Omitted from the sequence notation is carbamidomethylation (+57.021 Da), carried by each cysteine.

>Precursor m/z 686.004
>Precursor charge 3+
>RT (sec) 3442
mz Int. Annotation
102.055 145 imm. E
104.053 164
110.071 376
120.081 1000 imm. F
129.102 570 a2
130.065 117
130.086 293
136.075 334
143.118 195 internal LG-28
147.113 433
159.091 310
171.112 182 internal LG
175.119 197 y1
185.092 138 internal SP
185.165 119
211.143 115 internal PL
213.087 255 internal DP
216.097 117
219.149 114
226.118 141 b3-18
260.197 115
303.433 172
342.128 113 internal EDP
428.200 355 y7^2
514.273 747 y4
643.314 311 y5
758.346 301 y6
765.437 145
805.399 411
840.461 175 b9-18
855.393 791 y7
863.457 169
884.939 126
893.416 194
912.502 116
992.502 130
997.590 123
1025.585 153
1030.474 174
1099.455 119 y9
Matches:
1) VGSPLGSLFVEDPDEPQNR, very likely, 90%
Calculated mass: 2054.9909 Da
Precursor neutral mass: 2054.990 Da
Residues the ladder does not order: V1-V10, E11-D12, P16-N18

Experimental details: Digestion enzyme: trypsin. MS used: Q Exactive HF-X.